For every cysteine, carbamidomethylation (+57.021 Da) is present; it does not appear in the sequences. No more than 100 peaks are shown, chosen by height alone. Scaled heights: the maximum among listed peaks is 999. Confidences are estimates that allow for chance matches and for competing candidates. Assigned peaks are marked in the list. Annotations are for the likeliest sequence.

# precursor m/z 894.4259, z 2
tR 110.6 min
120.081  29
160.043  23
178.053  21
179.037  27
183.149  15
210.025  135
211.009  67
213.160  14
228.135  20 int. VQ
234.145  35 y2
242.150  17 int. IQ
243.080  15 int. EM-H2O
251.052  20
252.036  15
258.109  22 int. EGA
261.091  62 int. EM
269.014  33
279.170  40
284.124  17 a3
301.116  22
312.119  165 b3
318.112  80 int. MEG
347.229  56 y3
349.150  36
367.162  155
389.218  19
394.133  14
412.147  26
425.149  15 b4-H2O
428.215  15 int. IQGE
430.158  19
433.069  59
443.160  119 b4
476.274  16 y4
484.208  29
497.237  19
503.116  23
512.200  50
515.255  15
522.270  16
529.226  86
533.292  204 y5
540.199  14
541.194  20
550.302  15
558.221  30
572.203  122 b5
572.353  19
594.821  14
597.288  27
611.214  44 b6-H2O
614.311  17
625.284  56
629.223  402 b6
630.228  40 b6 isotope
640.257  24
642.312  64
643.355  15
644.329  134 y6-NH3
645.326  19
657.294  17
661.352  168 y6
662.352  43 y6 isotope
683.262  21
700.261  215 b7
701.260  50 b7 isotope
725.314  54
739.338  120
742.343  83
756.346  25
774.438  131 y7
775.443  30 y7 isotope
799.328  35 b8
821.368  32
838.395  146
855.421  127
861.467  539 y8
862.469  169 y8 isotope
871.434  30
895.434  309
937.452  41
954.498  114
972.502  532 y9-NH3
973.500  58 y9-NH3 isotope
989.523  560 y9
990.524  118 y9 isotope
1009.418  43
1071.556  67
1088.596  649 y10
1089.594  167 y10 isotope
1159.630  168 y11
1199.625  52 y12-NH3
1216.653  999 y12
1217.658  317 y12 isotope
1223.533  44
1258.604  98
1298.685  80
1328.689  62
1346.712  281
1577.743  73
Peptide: [Gln->pyro-Glu]-QAEMEGAVQSIQGELSK
Match probability: 99%
Elemental formula: C74H122N20O29S
Precursor error: -1.9 ppm
Bond coverage: 13 of 16
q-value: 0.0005
Neutral mass: 1786.837 Da
Order not shown by the fragments: Q1-E3, S16-K17

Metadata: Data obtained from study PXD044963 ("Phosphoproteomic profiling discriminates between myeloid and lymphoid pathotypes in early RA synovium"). The biological source of the sample is Homo sapiens. Conditions of this sample: material: synovial tissue biopsy; clinical group: rheumatoid arthritis, myeloid pathotype; treatment: none (treatment-naive); extract: total proteome. Cleavage enzyme: trypsin. Tandem mass spectra were obtained on Q Exactive.